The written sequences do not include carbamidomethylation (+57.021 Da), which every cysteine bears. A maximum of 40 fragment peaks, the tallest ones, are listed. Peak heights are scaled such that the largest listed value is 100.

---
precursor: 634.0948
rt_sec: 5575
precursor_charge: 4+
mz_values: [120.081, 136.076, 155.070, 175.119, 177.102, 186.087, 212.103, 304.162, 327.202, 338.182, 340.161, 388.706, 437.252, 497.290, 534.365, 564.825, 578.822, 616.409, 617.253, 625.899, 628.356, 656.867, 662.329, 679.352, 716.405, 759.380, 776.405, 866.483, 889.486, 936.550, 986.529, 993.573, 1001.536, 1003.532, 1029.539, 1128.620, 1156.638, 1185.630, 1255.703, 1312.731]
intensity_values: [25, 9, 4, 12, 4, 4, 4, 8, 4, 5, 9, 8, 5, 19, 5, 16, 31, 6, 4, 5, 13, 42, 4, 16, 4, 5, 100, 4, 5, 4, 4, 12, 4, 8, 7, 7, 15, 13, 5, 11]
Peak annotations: [(776.405, "y6"), (656.867, "b12++"), (578.822, "b10++"), (120.081, "imm. F"), (497.290, "b9++"), (679.352, "y5"), (1156.638, "b10"), (628.356, "b11++"), (175.119, "y1"), (993.573, "b9"), (1312.731, "b12"), (136.076, "imm. Y"), (340.161, "internal PNQ"), (1003.532, "y8"), (388.706, "y6++"), (759.380, "y6-NH3"), (437.252, "y3"), (1255.703, "b11"), (338.182, "y2"), (889.486, "y7"), (936.550, "b8"), (186.087, "internal AN"), (327.202, "b3"), (662.329, "y5-NH3"), (212.103, "internal PN")]
Assignment: (+28.03)-VAQPK(+28.03)NLEGYVGFANLPNQVYR, 90%
Precursor mass error: +0.5 ppm | Explained intensity: 80% | Protein: Septin (Septin7, E9Q1G8) | Location: 21-42

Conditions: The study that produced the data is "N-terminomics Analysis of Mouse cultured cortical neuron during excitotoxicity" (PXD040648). The sample was sourced from Mus musculus. Recorded for this sample: strain: C57BL/6; material: primary cortical neurons (embryonic, 7 days in vitro); medium: neurobasal medium with B27; extract: N-terminal peptide enrichment (TAILS); fraction: fraction 1. The sample was digested using trypsin. Peptides were fragmented with HCD and the spectra were recorded on LTQ Orbitrap.